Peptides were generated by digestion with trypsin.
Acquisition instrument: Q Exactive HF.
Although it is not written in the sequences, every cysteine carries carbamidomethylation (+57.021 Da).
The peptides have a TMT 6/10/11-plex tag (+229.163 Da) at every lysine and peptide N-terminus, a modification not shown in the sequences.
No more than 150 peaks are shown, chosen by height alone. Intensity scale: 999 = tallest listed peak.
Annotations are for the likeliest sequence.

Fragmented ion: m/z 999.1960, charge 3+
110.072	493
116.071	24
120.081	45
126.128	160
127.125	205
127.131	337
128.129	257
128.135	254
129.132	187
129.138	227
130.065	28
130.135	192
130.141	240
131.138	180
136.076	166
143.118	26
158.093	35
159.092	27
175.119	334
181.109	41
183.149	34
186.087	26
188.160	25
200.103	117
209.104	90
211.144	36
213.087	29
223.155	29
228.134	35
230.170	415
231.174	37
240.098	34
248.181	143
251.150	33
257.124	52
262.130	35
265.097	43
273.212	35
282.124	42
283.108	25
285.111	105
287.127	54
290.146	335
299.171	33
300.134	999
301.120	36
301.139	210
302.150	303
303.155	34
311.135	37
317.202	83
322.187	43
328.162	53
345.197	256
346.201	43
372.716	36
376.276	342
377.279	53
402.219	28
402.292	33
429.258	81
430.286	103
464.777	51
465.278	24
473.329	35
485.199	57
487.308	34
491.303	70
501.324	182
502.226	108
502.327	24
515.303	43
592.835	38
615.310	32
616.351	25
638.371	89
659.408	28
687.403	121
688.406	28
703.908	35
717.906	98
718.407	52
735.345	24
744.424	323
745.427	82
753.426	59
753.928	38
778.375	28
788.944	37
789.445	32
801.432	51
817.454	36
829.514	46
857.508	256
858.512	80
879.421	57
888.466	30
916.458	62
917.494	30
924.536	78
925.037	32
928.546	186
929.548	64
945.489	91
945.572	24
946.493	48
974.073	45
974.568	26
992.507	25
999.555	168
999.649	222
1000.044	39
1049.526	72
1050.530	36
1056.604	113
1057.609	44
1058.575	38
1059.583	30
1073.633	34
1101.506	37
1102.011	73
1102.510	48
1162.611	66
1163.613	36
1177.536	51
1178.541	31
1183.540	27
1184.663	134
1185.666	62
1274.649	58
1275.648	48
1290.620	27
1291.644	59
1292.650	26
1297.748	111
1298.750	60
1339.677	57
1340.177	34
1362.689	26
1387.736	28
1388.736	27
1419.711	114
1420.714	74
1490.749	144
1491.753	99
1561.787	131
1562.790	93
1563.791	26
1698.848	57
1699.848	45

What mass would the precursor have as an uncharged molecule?
M = (m/z − 1.00728) × 3 = 2994.566 Da.

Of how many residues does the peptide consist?
The peptide is 26 residues long.

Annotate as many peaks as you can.
175.119	y1
290.146	y2
502.226	y4
615.310	y5
778.375	y6
879.421	y7
992.507	y8
1049.526	y9
1162.611	y10
1291.644	y11
1362.689	y12
1419.711	y13
1490.749	y14
1561.787	y15
1698.848	y16
317.202	b1
430.286	b2
501.324	b3
687.403	b4
744.424	b5
857.508	b6
928.546	b7
1056.604	b8
1184.663	b9
1297.748	b10
717.906	b11++
753.426	b12++
788.944	b13++
817.454	b14++
917.494	b16++
158.093	y1-NH3
485.199	y4-NH3
402.292	a2
473.329	a3
659.408	a4
829.514	a6
181.109	internal-HA-CO
183.149	internal-LP-CO
200.103	internal-AQ
209.104	internal-HA
211.144	internal-LP
213.087	internal-PD
223.155	internal-LH-CO
251.150	internal-LH
257.124	internal-QQ
322.187	internal-LHA
328.162	internal-AQQ
110.072	imm. H
136.076	imm. Y
159.092	imm. W
230.170	tag ion
126.128	reporter
127.125	reporter
127.131	reporter
128.129	reporter
128.135	reporter
129.132	reporter
129.138	reporter
130.135	reporter
130.141	reporter
131.138	reporter
231.174	tag ion isotope
502.327	b3 isotope
688.406	b4 isotope
718.407	b11++ isotope
745.427	b5 isotope
753.928	b12++ isotope
789.445	b13++ isotope
858.512	b6 isotope
929.548	b7 isotope
1050.530	y9 isotope
1057.609	b8 isotope
1163.613	y10 isotope
1185.666	b9 isotope
1292.650	y11 isotope
1298.750	b10 isotope
1420.714	y13 isotope
1491.753	y14 isotope
1562.790	y15 isotope
1563.791	y15 2nd isotope
1699.848	y16 isotope

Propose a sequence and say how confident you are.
{"SIAWGIAQQLHAAGAELGITYLPDDR": "very high"}

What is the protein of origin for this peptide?
Enoyl-[acyl-carrier-protein] reductase [NADH] (Synpcc7942_0126, Q31S11), residues 19 to 44; it is shared, with other genes numbering 1.

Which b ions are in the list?
b1, b2, b3, b4, b5, b6, b7, b8, b9, b10, b11, b12, b13, b14 and b16.